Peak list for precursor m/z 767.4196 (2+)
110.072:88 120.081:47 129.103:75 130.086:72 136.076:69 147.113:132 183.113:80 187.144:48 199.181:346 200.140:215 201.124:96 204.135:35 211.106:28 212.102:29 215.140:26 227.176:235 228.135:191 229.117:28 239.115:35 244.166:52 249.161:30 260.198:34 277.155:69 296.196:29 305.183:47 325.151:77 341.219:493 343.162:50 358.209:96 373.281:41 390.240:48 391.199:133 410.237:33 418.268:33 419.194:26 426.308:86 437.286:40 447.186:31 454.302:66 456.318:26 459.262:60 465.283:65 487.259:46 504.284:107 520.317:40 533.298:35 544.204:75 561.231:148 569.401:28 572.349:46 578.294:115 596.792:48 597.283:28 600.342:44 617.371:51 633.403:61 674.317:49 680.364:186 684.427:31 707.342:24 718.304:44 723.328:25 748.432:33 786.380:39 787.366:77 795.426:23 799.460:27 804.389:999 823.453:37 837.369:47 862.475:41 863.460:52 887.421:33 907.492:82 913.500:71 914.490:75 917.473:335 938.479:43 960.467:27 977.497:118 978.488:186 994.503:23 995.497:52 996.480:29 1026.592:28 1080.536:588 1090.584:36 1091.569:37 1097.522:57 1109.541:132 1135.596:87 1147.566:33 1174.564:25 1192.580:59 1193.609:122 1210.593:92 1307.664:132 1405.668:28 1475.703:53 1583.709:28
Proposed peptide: ILNIYLPEGYNPK
Est. probability: 0.99
Elemental formula: C73H112N16O20; Bonds covered: 10 of 12; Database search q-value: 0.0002; Order not shown by the fragments: G9-Y10
Matched peaks: y7 at 804.389; y9 at 1080.536; b3 at 341.219; a2 at 199.181; y8 at 917.473; b2 at 227.176; int. LN-CO at 200.140; int. LN at 228.135; int. PEGYN at 561.231; int. NIY at 391.199; y11 at 1307.664; y1 at 147.113; y5 at 578.294; int. LNIY at 504.284; y3 at 358.209; a4 at 426.308; y7-NH3 at 787.366; y1-H2O at 129.103; y1-NH3 at 130.086; imm(Y) at 136.076; int. IY at 277.155; b4 at 454.302; y2 at 244.166; b5 at 617.371; int. IYL at 390.240; b5-NH3 at 600.342; y7-H2O at 786.380; int. PEGY at 447.186; int. IY-CO at 249.161; int. NP at 212.102; y6 at 707.342

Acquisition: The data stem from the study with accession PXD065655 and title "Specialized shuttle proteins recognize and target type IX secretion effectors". Source organism: Flavobacterium johnsoniae. Experimental condition: strain: CJ1827 (streptomycin-resistant derivative of ATCC 17061); material: cell lysate; medium: Casitone Yeast Extract (CYE); extract: anti-GFP co-immunoprecipitation after DSSO cross-linking. Enzymatic digestion was performed using trypsin. Analysis was carried out on Q Exactive Plus. Multiply charged fragments may be listed at their singly charged m/z, since the data were charge-deconvoluted.